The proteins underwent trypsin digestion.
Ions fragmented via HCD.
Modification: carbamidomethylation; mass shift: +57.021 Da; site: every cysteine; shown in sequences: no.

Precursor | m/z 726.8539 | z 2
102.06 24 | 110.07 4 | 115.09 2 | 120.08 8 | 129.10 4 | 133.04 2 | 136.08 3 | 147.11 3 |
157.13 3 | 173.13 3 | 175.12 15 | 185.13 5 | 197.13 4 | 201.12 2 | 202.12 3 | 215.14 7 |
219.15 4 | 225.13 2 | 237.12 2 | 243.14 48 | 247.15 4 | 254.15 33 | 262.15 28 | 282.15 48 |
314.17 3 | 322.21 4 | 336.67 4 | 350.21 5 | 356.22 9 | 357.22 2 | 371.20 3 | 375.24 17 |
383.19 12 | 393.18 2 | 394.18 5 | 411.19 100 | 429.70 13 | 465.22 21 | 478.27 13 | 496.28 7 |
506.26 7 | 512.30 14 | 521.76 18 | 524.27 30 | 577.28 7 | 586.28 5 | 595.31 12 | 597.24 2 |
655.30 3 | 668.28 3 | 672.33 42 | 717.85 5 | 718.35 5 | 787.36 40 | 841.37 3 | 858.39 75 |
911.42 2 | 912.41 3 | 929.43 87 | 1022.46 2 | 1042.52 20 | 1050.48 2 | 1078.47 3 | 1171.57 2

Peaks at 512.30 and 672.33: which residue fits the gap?
It works out to 160.03, which fits cysteine (C) with carbamidomethylation (residue mass 160.03).

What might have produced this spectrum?
[Gln->pyro-Glu]-QGLELAADCHLSR, probability 99%

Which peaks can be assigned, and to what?
Imm-E	102.06
Imm-H	110.07
Imm-C(cam)	133.04
internal LA-CO	157.13
internal LS-CO	173.13
y1	175.12
internal LA	185.13
internal LS	201.12
internal LE-CO	215.14
internal LE-H2O	225.13
internal LE	243.14
a3	254.15
y2	262.15
b3	282.15
internal ELA	314.17
internal LEL	356.22
internal LAAD	371.20
y3	375.24
a4	383.19
b4-H2O	393.18
y6^2	394.18
b4	411.19
y7^2	429.70
y8^2	465.22
a5	496.28
b5-H2O	506.26
y4	512.30
y9^2	521.76
b5	524.27
y10-H2O^2	577.28
y10^2	586.28
b6	595.31
y5-NH3	655.30
y5	672.33
prec-H2O^2	717.85
prec-H2O^2 isotope	718.35
y6	787.36
y7-NH3	841.37
y7	858.39
y8-H2O	911.42
y8-NH3	912.41
y8	929.43
y9	1042.52
a10	1050.48
b10	1078.47